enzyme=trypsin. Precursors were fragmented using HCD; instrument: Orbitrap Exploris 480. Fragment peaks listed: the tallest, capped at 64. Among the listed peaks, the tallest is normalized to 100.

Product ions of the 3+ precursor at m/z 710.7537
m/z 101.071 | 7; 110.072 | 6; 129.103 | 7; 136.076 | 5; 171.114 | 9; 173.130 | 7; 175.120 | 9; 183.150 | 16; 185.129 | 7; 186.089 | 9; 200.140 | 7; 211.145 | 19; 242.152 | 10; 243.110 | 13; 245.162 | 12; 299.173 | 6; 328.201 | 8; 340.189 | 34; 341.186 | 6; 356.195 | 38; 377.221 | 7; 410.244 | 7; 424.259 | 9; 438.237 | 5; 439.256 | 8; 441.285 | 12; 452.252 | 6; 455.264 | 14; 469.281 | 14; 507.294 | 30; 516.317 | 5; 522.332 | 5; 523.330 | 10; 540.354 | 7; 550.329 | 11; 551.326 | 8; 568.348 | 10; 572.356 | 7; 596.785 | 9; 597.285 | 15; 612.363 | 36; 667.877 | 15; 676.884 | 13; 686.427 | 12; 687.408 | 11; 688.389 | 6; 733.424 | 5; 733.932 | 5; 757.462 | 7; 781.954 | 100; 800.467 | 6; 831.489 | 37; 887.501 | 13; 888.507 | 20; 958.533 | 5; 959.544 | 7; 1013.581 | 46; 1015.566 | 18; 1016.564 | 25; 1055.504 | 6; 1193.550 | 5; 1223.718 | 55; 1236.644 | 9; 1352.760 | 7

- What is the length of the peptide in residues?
  Residue count: 19.

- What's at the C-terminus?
  Arginine [R].

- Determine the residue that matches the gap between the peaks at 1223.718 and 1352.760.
  The match is glutamate (E): gap 129.042, residue mass 129.043.

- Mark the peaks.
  [(175.120, "y1"), (1013.581, "y8"), (507.294, "y8++"), (1223.718, "y10"), (612.363, "y10++"), (1352.760, "y11"), (676.884, "y11++"), (733.424, "y12++"), (781.954, "y13++"), (831.489, "y14++"), (171.114, "b2"), (356.195, "b4"), (469.281, "b5"), (568.348, "b6"), (667.877, "y11-H2O++"), (452.252, "b5-NH3"), (551.326, "b6-NH3"), (200.140, "a3"), (328.201, "a4"), (441.285, "a5"), (540.354, "a6"), (183.150, "internal PL-CO"), (186.089, "internal GQ"), (211.145, "internal PL"), (242.152, "internal QI"), (243.110, "internal GGQ"), (299.173, "internal GQI"), (340.189, "internal PLE"), (439.256, "internal VPLE"), (550.329, "internal PLEPL"), (101.071, "immonium Q"), (733.932, "y12++ M+1")]

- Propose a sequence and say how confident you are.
    LGGQIVPLEPLPELEKNKR [99%]

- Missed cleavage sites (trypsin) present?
  2 missed: after K16 and K18.

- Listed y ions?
  y1, y8, y10, y11, y12, y13 and y14.